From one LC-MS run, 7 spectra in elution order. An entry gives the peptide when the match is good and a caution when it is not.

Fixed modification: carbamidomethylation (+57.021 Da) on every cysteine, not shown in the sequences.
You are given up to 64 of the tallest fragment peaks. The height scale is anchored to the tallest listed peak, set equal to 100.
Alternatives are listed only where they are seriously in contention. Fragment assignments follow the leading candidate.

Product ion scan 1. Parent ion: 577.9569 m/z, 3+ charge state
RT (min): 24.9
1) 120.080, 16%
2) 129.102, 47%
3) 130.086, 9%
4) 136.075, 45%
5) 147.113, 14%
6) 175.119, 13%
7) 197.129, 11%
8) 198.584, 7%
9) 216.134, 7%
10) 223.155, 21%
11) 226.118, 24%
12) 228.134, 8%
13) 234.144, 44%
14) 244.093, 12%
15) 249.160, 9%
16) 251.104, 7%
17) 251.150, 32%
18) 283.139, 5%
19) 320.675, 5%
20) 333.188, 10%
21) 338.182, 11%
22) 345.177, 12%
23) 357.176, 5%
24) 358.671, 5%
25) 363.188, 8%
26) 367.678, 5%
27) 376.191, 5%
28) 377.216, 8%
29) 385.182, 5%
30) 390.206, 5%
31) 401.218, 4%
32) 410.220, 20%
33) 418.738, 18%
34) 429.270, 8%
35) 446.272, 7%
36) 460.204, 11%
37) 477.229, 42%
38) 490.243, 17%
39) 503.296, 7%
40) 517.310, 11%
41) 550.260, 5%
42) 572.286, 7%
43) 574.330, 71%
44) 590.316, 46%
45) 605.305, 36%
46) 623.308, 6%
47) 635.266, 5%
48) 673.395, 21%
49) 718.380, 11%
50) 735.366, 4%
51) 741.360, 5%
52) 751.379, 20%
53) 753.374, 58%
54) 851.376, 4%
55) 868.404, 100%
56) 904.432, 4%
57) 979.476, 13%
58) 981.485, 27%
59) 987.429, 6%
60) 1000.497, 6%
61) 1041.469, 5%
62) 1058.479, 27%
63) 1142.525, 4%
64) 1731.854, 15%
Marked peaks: 147.113 y1; 234.144 y2; 363.188 y3; 477.229 y4; 590.316 y5; 753.374 y6; 868.404 y7; 981.485 y8; 741.360 y12^2+; 251.150 b2; 623.308 b5; 751.379 b6; 376.191 b6^2+; 979.476 b8; 490.243 b8^2+; 1142.525 b9; 129.102 y1-H2O; 130.086 y1-NH3; 216.134 y2-H2O; 345.177 y3-H2O; 460.204 y4-NH3; 735.366 y6-H2O; 851.376 y7-NH3; 605.305 b5-H2O; 367.678 b6-NH3^2+; 223.155 a2; 572.286 precursor-NH3^3+; 1731.854 precursor; 228.134 int LN; 244.093 int NE; 357.176 int QLD; 136.075 immonium Y
Candidates:
1. HLKDEQLDYLNESK (99%)
Chemical formula: C75H118N20O27
Calculated monoisotopic mass: 1730.8475 Da
Cleavages seen: 10 of 13
From protein: Histidine kinase/HSP90-like ATPase domain-containing protein (SMACR_04445, A0A8S8ZWW4)
Location: 177-190
Termini: one end was not made by the enzyme

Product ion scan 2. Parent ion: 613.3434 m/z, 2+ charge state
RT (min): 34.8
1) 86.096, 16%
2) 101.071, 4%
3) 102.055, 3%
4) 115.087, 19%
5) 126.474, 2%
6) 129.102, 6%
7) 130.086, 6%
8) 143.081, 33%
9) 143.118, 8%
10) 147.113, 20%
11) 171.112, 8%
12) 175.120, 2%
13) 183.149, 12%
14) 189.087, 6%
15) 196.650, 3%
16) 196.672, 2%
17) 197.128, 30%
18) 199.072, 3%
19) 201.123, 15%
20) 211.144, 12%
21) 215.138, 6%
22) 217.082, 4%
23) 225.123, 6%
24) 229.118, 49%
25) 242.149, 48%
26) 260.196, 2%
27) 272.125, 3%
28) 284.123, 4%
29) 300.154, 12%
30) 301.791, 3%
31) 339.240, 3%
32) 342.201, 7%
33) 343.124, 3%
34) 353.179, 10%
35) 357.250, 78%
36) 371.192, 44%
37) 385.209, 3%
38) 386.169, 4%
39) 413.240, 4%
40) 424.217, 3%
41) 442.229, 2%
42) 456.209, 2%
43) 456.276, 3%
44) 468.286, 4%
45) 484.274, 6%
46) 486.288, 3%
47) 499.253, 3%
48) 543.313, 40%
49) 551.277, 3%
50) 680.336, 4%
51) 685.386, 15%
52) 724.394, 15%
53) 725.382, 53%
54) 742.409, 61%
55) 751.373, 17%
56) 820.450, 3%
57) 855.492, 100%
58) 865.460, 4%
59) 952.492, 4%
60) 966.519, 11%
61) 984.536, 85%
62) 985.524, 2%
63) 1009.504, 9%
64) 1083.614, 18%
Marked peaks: 147.113 y1; 260.196 y2; 357.250 y3; 486.288 y4; 543.313 y5; 742.409 y7; 855.492 y8; 984.536 y9; 1083.614 y10; 143.081 b2; 242.149 b3; 371.192 b4; 484.274 b5; 129.102 y1-H2O; 130.086 y1-NH3; 339.240 y3-H2O; 468.286 y4-H2O; 724.394 y7-H2O; 725.382 y7-NH3; 966.519 y9-H2O; 353.179 b4-H2O; 115.087 a2; 143.118 int AV-CO; 171.112 int AV; 183.149 int PI-CO; 201.123 int VE-CO; 211.144 int PI; 229.118 int VE; 284.123 int GEP; 300.154 int AVE; 342.201 int VEI; 386.169 int QAGE; 413.240 int AVEI; 442.229 int EIQA; 86.096 immonium L/I; 101.071 immonium Q; 102.055 immonium E
Candidates:
1. AAVEIQAGEPIK (99%)
Chemical formula: C54H92N14O18
Calculated monoisotopic mass: 1224.6714 Da
Cleavages seen: 9 of 11
From protein: Curved DNA-binding protein (SMACR_01860, A0A8S8ZYR5)
Location: 100-111
Termini: one end was not made by the enzyme

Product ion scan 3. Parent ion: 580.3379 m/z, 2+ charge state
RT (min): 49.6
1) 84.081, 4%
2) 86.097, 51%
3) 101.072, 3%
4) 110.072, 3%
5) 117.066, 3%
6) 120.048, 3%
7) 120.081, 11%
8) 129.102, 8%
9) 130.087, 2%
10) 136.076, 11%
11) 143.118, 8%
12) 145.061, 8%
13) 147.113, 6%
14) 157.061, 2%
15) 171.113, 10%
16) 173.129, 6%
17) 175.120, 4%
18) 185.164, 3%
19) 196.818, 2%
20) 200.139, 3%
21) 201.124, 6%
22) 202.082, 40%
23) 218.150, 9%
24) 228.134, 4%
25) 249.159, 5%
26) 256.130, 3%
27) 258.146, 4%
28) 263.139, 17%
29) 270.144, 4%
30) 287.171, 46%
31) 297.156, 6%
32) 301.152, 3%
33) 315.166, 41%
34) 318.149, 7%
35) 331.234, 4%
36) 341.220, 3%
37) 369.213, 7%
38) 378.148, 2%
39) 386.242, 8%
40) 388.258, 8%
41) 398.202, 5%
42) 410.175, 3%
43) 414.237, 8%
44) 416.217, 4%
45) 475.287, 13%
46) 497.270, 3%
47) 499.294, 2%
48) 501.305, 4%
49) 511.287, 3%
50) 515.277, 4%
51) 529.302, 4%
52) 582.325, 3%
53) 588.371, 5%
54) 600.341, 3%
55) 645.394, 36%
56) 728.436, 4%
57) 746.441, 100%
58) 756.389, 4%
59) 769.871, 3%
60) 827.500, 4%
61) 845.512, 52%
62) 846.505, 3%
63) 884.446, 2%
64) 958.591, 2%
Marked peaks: 147.113 y1; 218.150 y2; 331.234 y3; 388.258 y4; 475.287 y5; 588.371 y6; 645.394 y7; 746.441 y8; 845.512 y9; 958.591 y10; 145.061 b2; 202.082 b3; 315.166 b4; 414.237 b5; 515.277 b6; 129.102 y1-H2O; 130.087 y1-NH3; 200.139 y2-H2O; 201.124 y2-NH3; 728.436 y8-H2O; 827.500 y9-H2O; 297.156 b4-H2O; 497.270 b6-H2O; 117.066 a2; 287.171 a4; 386.242 a5; 143.118 int GL-CO; 171.113 int GL; 228.134 int GGL; 258.146 int VTG; 84.081 immonium K-NH3; 86.097 immonium L/I
Candidates:
1. SGGLVTGLSGLAK (99%)
Chemical formula: C50H90N14O17
Calculated monoisotopic mass: 1158.6608 Da
Cleavages seen: 11 of 12
From protein: Trehalose-6-phosphate synthase (SMACR_06043, A0A8S8ZHB7)
Location: 40-52
Termini: one end was not made by the enzyme

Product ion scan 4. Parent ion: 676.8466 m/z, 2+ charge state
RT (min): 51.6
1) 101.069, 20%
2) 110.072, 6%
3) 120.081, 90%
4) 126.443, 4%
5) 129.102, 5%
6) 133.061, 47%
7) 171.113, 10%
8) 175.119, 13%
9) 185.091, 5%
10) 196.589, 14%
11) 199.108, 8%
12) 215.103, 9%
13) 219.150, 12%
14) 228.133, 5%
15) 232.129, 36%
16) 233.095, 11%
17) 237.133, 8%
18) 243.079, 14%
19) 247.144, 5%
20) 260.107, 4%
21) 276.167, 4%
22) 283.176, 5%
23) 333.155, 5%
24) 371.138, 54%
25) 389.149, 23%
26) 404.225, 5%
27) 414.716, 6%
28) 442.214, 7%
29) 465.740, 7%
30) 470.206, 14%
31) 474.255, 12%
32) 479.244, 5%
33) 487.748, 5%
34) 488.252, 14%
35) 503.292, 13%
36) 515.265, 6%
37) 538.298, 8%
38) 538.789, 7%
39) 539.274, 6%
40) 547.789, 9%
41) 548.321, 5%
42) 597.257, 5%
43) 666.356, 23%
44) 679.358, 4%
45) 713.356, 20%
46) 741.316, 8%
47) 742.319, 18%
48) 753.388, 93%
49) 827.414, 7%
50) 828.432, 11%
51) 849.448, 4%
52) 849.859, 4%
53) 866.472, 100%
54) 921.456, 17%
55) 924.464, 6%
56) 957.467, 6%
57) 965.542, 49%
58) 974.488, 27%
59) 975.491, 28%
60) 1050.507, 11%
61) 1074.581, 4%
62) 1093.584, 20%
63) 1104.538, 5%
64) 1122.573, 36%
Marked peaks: 133.061 y1; 232.129 y2; 199.108 b2; 827.414 b8; 974.488 b9; 487.748 b9^2+; 215.103 y2-NH3; 957.467 b9-NH3; 479.244 b9-NH3^2+; 1104.538 b10-NH3; 171.113 a2; 228.133 a3; 283.176 int PGK; 120.081 immonium F; 975.491 b9 isotope
Candidates:
1. TPGKLTNDFFVN (70%)

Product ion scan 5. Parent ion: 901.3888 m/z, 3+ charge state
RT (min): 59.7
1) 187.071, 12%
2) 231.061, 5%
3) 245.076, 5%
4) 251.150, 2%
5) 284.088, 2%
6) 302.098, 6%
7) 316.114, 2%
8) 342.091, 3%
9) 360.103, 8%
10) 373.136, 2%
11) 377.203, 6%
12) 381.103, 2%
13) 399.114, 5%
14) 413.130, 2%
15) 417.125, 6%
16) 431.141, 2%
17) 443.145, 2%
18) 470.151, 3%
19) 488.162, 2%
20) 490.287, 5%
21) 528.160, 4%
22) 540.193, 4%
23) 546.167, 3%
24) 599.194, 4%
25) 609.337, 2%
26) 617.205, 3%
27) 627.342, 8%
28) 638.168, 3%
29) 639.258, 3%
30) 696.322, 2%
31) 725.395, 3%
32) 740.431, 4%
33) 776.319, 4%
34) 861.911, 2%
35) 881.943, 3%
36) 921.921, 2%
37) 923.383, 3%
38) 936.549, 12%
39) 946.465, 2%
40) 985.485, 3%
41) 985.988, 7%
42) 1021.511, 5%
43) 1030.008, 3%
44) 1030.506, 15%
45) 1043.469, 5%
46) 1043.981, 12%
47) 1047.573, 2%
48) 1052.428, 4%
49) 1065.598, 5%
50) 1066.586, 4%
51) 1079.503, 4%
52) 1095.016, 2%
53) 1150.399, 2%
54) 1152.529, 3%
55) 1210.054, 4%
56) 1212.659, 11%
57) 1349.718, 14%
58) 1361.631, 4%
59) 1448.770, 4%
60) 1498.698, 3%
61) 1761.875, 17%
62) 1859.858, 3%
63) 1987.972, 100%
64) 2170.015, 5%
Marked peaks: 377.203 y3; 490.287 y4; 627.342 y5; 740.431 y6; 936.549 y8; 1065.598 y9; 1212.659 y10; 1349.718 y11; 1859.858 y15; 1043.469 y17^2+; 187.071 b2; 302.098 b3; 417.125 b4; 546.167 b5; 617.205 b6; 609.337 y5-H2O; 1047.573 y9-H2O; 1761.875 y15-H3PO4; 921.921 y15-NH3^2+; 1987.972 y17-H3PO4; 1030.008 y18-H3PO4^2+; 284.088 b3-H2O; 399.114 b4-H2O; 528.160 b5-H2O; 599.194 b6-H2O; 231.061 int DD; 245.076 int ED; 251.150 int IH; 316.114 int DEA; 342.091 int EDD-H2O; 360.103 int EDD; 431.141 int DDEA; 638.168 int PES[+79.9663]ED
Candidates:
1. GEDDEAPES[+79.9663]EDVHFEPVIHLTEK (95%)
Chemical formula: C113H169N28O47P
Calculated monoisotopic mass: 2701.1433 Da
Cleavages seen: 14 of 22
From protein: RanBD1 domain-containing protein (SMACR_01879, A0A8S8ZYP0)
Location: 77-99

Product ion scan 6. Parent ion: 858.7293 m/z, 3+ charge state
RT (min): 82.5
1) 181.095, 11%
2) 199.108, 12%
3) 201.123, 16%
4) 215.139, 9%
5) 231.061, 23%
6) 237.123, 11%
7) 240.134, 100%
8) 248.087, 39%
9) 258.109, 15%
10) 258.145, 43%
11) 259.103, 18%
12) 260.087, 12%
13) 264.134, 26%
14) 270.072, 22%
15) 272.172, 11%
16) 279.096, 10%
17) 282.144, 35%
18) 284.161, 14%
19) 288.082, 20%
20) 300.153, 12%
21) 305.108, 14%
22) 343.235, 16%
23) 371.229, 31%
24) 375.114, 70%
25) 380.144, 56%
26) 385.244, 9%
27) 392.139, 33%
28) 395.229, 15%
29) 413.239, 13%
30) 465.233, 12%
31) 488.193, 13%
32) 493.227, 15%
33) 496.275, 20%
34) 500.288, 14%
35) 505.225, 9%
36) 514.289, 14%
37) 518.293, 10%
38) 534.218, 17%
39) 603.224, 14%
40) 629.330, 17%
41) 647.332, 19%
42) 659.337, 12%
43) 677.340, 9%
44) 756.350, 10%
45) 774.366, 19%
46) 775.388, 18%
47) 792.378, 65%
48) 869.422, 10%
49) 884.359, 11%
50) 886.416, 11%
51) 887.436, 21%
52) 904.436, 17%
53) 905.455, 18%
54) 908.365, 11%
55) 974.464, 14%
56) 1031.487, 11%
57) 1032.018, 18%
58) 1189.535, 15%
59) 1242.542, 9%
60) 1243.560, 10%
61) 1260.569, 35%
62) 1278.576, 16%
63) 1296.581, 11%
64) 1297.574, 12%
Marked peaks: 248.087 y2; 305.108 y3; 392.139 y4; 505.225 y5; 884.359 y8; 1296.581 y12; 258.145 b3; 371.229 b4; 518.293 b5; 647.332 b6; 775.388 b7; 904.436 b8; 1278.576 b12; 231.061 y2-NH3; 288.082 y3-NH3; 375.114 y4-NH3; 488.193 y5-NH3; 603.224 y6-NH3; 240.134 b3-H2O; 500.288 b5-H2O; 629.330 b6-H2O; 886.416 b8-H2O; 1189.535 b11-H2O; 1260.569 b12-H2O; 181.095 int PT-H2O; 199.108 int PT; 201.123 int TV; 215.139 int TI; 258.109 int EQ; 259.103 int SGN; 279.096 int YD; 282.144 int PTT-H2O; 300.153 int PTT; 380.144 int TYD; 413.239 int PTTI; 493.227 int ITYD; 534.218 int FEQE; 1297.574 y12 isotope
Candidates:
1. GTVIFEQESESAPTTITYDISGND (99%)
Chemical formula: C110H168N26O45
Calculated monoisotopic mass: 2573.1657 Da
Cleavages seen: 12 of 23
From protein: Superoxide dismutase [Cu-Zn] (SMACR_05035, A0A8S9A5J0)
Location: 16-39
Termini: one end was not made by the enzyme

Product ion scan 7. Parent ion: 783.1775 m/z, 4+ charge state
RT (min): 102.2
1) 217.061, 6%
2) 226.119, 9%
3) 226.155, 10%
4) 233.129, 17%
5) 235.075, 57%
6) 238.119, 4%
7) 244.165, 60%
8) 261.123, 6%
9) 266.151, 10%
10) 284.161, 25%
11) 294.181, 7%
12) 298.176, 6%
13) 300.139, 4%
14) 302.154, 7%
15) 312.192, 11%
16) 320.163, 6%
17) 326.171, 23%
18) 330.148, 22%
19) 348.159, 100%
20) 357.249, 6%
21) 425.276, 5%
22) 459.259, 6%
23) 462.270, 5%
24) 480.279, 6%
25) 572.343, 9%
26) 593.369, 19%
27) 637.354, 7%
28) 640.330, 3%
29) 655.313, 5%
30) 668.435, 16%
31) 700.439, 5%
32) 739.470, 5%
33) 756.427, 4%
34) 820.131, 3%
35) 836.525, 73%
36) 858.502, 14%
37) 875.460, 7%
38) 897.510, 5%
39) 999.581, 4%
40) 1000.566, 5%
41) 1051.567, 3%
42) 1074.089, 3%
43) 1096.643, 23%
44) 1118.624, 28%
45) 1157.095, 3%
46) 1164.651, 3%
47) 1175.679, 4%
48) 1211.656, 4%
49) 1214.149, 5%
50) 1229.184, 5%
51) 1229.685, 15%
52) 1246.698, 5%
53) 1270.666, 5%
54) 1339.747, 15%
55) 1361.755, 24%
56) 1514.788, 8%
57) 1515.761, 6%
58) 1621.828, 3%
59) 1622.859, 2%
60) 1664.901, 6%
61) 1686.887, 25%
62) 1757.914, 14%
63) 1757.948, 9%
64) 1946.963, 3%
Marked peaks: 244.165 y2; 357.249 y3; 668.435 y6; 739.470 y7; 836.525 y8; 999.581 y9; 1096.643 y10; 1757.948 y17; 1229.184 y23^2+; 235.075 b2; 348.159 b3; 226.155 y2-H2O; 217.061 b2-H2O; 284.161 b3-CH4SO; 330.148 b3-H2O; 655.313 b6-H2O; 320.163 a3; 233.129 int PY-CO; 261.123 int PY; 266.151 int PAP; 294.181 int IPT-H2O; 298.176 int SIP; 312.192 int IPT; 326.171 int IPD; 425.276 int IPTL; 459.259 int PTLF; 480.279 int PAPTI; 572.343 int PTLFL; 593.369 int PAPTII; 637.354 int PDIPTL; 700.439 int PTLFLK
Candidates:
1. M[+15.9949]SIPDIPTLFLKPATALADPYPAPTIIPK and a sodium ion in place of a proton (+21.982 Da), position not fixed by the fragments (40%)

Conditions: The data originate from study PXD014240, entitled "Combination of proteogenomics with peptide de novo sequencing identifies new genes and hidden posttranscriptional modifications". Material from Sordaria macrospora was analysed. The sample: strain: R19027 (wild type); genotype: wild type; genome: PRJNA391581; material: mycelium; time: 7 days; medium: BMM liquid medium; method: trypsin digestion, pH 8. Proteolytic enzyme: trypsin.